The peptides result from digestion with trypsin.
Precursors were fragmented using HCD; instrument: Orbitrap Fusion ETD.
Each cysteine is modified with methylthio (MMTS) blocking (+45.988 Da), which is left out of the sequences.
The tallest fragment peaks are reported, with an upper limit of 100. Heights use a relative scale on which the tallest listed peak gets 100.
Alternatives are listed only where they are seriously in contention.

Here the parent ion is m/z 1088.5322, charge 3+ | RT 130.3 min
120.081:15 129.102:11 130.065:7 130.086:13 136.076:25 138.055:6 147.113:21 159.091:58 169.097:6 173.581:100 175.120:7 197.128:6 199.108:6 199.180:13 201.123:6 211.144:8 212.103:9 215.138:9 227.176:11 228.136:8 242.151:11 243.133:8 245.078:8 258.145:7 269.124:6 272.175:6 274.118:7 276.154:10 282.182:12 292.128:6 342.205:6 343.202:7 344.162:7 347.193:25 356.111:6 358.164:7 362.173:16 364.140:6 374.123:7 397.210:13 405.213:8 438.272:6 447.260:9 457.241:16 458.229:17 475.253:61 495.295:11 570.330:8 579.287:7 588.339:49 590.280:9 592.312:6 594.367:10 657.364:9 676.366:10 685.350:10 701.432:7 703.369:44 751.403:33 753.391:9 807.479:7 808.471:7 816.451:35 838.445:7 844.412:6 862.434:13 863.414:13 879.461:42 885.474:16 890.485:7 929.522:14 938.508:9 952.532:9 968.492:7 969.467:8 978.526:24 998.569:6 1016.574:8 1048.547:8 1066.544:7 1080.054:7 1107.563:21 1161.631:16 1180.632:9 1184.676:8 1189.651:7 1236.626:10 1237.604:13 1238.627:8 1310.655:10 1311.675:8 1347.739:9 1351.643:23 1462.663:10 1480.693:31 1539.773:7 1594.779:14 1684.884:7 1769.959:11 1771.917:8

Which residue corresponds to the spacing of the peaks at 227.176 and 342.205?
The gap amounts to 115.029; the matching residue is aspartate (D) at residue mass 115.027.

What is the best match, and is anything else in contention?
ILDPTYILSYMSSWLEDEEVQYIQAEK [firm, 99%]

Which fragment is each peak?
y4 (475.253), W immonium (159.091), y5 (588.339), b6 (703.369), y7 (879.461), b7 (816.451), y6 (751.403), y12 (1480.693), Y immonium (136.076), y3 (347.193), y8 (978.526), y11 (1351.643), y9 (1107.563), y1 (147.113), y4-NH3 (458.229), y4-H2O (457.241), internal PTY (362.173), b10-H2O (1161.631), b8 (929.522), y7-NH3 (862.434), y1-NH3 (130.086), a2 (199.180), b2 (227.176), y1-H2O (129.102), internal IQ (242.151), y12-H2O (1462.663), y2 (276.154), y10 (1236.626), b11 (1310.655), b6-H2O (685.350), y5-H2O (570.330), internal ED (245.078), internal QYI (405.213), internal VQ (228.136), b9 (1016.574), internal LE (243.133), internal EDE (374.123), internal SW (274.118), internal PTY-H2O (344.162), y2-H2O (258.145), internal LED (358.164), internal EDE-H2O (356.111), b9-H2O (998.569), internal LS (201.123), internal PT (199.108), b3 (342.205)

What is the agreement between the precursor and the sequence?
Theoretical m/z 1088.5283; mass error +3.6 ppm.